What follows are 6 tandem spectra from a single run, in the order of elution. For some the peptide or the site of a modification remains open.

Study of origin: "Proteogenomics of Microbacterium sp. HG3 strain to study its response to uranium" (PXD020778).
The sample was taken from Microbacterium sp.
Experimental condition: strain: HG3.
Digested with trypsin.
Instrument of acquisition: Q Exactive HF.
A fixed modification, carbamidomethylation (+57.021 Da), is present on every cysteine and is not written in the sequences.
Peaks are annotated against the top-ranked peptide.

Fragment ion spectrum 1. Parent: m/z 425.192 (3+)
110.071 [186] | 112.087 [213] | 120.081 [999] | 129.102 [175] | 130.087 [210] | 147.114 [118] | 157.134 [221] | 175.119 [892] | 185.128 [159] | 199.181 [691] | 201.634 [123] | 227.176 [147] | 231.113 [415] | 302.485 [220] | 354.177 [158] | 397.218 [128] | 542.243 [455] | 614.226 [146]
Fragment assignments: none
Call: unassigned

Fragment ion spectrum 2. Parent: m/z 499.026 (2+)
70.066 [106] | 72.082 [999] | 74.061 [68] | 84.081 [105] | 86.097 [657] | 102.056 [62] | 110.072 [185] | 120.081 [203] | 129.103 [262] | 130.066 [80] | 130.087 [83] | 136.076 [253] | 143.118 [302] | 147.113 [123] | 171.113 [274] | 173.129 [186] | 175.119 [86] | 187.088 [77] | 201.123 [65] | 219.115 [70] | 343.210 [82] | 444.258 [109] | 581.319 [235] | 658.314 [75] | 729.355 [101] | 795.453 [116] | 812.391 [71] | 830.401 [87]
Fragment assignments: none
Call: no peptide assigned

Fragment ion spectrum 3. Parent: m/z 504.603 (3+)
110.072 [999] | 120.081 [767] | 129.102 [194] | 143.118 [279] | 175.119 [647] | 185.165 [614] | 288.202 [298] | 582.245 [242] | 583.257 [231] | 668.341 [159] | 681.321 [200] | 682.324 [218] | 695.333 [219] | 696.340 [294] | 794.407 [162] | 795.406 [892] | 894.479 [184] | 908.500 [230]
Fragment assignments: none
Call: none found

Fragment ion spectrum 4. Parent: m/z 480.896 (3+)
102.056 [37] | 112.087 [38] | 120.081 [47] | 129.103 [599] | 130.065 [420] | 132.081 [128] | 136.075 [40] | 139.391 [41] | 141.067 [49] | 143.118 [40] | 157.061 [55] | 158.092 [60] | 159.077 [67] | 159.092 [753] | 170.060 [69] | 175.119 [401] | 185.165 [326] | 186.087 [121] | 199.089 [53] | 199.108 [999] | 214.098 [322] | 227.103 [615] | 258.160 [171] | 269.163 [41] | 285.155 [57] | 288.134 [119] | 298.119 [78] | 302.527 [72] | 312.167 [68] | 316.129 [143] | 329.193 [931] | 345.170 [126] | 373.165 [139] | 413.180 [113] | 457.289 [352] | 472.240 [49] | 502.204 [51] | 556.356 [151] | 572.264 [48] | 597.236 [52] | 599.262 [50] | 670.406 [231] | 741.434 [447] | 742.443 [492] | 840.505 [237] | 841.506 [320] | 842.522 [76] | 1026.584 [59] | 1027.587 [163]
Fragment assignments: none
Call: no peptide assigned

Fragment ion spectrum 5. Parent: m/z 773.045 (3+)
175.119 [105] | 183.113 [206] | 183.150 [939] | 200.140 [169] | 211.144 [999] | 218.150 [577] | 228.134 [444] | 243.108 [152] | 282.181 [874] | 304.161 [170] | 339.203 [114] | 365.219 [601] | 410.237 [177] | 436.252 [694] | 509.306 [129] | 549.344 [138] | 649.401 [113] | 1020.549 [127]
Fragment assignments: none
Call: unidentified

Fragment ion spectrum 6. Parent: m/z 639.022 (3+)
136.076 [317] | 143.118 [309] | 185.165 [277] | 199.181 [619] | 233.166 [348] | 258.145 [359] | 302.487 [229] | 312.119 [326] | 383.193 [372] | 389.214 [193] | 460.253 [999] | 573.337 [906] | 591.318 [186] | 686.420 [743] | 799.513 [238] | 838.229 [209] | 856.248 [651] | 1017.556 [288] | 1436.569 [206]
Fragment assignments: none
Call: no peptide assigned